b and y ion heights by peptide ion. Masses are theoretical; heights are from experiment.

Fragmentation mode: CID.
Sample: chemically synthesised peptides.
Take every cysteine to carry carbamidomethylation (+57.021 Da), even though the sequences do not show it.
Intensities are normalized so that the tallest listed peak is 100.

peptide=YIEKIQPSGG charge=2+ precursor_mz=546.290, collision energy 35
(220.093 3) [y3] | (277.155 21) [b2] |
(317.146 69) [y4] | (406.197 6) [b3] |
(436.747 2) [b7 2+] | (445.204 14) [y5] |
(464.759 1) [y9 2+] | (480.263 19) [b8 2+] |
(508.774 15) [b9 2+] | (534.292 4) [b4] |
(558.288 2) [y6] | (647.376 19) [b5] |
(686.383 11) [y7] | (775.435 100) [b6] |
(815.426 79) [y8] | (872.488 1) [b7] |
(928.510 2) [y9] | (959.520 3) [b8]

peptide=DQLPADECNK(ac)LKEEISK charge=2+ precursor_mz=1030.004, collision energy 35
(347.229 2) [y3] | (357.177 4) [b3] |
(476.271 4) [y4] | (605.314 7) [y5] |
(640.294 1) [b6] | (645.840 1) [y10 2+] |
(710.361 7) [y11 2+] | (733.409 10) [y6] |
(767.875 5) [y12 2+] | (769.336 2) [b7] |
(803.393 2) [y13 2+] | (846.493 6) [y7] |
(851.919 100) [y14 2+] | (856.893 6) [b14 2+] |
(908.461 24) [y15 2+] | (913.435 2) [b15 2+] |
(972.491 18) [y16 2+] | (1016.599 3) [y8] |
(1130.642 3) [y9] | (1213.515 5) [b10] |
(1290.672 7) [y10] | (1326.599 7) [b11] |
(1419.715 20) [y11] | (1534.742 5) [y12] |
(1583.737 3) [b13] | (1605.779 2) [y13] |
(1702.832 25) [y14] | (1712.780 3) [b14] |
(1815.916 1) [y15] | (1825.864 7) [b15]

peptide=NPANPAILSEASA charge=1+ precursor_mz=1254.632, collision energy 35
(464.199 2) [y5] | (565.273 7) [b6] |
(678.357 46) [b7] | (690.367 2) [y7] |
(761.404 3) [y8] | (791.441 54) [b8] |
(858.457 71) [y9] | (878.473 13) [b9] |
(972.500 20) [y10] | (1007.516 39) [b10] |
(1043.537 3) [y11] | (1078.553 100) [b11] |
(1140.589 27) [y12] | (1165.585 76) [b12]